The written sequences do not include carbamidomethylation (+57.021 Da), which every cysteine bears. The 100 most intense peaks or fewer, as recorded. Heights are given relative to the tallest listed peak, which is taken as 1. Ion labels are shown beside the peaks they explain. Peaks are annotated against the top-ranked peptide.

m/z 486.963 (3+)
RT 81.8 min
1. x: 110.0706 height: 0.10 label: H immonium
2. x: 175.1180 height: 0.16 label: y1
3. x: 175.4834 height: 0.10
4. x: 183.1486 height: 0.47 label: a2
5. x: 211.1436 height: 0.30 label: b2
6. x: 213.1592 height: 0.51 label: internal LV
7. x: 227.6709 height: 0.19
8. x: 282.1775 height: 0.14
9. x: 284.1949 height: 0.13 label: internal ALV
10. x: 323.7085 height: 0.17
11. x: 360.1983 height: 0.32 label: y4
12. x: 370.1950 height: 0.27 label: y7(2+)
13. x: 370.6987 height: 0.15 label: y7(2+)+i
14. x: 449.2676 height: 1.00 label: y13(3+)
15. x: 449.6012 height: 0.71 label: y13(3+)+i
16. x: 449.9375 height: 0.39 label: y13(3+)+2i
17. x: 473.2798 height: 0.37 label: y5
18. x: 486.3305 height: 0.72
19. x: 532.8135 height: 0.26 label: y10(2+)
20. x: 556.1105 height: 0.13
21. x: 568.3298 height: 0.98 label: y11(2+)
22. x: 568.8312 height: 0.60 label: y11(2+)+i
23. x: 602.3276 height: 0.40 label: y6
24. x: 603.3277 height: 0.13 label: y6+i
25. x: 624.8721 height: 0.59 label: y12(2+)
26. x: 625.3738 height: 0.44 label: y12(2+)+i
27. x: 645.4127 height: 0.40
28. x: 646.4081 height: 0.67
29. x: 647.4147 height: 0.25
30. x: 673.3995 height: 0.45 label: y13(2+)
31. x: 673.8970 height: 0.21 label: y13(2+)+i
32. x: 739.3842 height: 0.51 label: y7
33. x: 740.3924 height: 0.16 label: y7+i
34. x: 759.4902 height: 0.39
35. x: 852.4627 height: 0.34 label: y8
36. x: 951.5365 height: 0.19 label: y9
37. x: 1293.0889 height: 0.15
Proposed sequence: LPLALVLHELGAGR - almost certain
Modified residues: none
Theoretical neutral mass: 1457.8718 Da
Share of listed intensity explained: 75%
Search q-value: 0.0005
From protein: Thymidine phosphorylase (TYMP, P19971)
Protein's organism: Homo sapiens
Measured neutral mass: 1457.867 Da

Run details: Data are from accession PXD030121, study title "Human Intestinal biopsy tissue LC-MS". Organism(s): Homo sapiens. Conditions of this sample: material: colon biopsy tissue; clinical group: severe ulcerative colitis; treatment: none (no infliximab history). Digestion was done with trypsin. MS/MS on Orbitrap Exploris 480, fragmentation by HCD.